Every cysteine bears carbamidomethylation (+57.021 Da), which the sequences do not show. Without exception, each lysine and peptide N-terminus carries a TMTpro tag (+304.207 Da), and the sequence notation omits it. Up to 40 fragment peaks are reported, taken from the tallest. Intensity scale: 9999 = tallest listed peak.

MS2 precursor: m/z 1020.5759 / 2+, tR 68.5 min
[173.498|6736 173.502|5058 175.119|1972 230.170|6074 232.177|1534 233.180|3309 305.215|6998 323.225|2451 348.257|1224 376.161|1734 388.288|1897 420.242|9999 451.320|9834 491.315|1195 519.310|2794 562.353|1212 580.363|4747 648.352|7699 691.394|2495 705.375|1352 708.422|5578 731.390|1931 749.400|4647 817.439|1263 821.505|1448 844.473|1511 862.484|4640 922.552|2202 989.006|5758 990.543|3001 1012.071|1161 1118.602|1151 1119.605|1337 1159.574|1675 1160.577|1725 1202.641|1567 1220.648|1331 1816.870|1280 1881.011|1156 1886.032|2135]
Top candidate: DVETLQQTIQEK
Confidence: almost certain
PTMs: only the fixed ones
Share of listed intensity explained: 60%
Cleavages seen: 11 of 11
Protein's organism: Rattus norvegicus
Observed mass: 2039.137 Da
Stretches of unproven order: none
Fragment matches:
b1	420.242
y1	451.320
b3	648.352
intact tag	305.215
y3	708.422
y2	580.363
b4	749.400
b5	862.484
b6	990.543
b2	519.310
y3-NH3	691.394
y5	922.552
b4-H2O	731.390
b5-H2O	844.473
y4	821.505
b7+i	1119.605
y2-H2O	562.353
a2	491.315
prec-NH3^2	1012.071
b7	1118.602

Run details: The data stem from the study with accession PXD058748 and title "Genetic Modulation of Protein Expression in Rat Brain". The sample under study is from Rattus norvegicus. Sample details: material: whole brain. Protease used: trypsin. Run on Orbitrap Fusion, fragmented with HCD.